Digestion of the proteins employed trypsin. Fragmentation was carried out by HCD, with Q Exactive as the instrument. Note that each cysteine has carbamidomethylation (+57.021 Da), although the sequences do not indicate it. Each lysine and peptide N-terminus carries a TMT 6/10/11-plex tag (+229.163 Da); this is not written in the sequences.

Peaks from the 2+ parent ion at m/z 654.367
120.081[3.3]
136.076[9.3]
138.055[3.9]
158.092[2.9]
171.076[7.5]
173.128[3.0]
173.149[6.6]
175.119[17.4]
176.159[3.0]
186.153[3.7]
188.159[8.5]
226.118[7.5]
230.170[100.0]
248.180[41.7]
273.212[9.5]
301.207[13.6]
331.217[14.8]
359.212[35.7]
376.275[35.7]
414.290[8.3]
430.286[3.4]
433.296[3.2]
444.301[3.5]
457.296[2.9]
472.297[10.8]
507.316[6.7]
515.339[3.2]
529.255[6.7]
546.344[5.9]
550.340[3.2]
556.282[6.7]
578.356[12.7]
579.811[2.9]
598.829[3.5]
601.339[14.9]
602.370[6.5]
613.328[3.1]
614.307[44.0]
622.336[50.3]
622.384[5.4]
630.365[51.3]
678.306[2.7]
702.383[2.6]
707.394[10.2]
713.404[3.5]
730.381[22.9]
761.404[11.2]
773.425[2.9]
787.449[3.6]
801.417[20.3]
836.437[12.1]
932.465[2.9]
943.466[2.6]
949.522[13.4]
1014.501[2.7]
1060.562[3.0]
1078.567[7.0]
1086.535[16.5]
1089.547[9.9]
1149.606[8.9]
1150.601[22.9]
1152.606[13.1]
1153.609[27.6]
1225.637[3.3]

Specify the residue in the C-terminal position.
Lysine (K).

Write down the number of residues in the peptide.
7 residues.

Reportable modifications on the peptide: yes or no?
Modifications to report: none.

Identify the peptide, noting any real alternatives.
EIEEAMK [secure, 99%]

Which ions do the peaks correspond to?
whole tag at 230.170, y1 at 376.275, b1 at 359.212, b4 at 730.381, b5 at 801.417, b3 at 601.339, a1 at 331.217, y6 at 949.522, y3 at 578.356, y5 at 836.437, b2 at 472.297, y4 at 707.394, y2 at 507.316, a2 at 444.301, a5 at 773.425, b6 at 932.465, a4 at 702.383